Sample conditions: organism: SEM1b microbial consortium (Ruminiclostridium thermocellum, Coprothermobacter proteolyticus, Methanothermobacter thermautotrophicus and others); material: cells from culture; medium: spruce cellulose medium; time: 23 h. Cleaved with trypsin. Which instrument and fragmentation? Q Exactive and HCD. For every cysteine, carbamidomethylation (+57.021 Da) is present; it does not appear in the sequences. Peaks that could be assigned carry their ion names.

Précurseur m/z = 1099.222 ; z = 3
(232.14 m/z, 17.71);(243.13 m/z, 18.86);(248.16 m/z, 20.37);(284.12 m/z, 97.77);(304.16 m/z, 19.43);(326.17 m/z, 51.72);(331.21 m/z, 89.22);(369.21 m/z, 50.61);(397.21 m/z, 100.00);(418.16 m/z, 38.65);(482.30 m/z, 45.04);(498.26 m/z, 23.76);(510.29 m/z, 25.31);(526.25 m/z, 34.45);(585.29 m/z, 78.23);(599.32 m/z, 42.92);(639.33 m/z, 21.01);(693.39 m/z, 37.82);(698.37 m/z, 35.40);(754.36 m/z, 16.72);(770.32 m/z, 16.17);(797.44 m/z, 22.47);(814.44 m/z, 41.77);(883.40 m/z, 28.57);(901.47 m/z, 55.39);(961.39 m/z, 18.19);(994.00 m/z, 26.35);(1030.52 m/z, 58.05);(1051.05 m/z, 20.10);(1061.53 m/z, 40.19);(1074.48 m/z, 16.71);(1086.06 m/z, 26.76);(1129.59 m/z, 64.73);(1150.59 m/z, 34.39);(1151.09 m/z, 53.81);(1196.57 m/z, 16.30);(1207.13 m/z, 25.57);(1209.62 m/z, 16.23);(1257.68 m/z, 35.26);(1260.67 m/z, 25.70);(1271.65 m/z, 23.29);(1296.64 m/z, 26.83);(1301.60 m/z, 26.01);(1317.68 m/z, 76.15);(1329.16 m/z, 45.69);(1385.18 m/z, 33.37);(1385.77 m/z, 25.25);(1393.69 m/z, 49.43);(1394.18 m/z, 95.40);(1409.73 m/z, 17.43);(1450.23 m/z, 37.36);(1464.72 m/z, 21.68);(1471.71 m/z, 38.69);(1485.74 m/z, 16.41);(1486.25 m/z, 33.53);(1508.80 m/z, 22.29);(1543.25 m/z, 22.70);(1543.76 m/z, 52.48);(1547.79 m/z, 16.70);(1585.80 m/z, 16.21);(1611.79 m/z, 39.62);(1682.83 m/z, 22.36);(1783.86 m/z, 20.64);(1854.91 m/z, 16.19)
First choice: none found
Observed mass: 3294.644 Da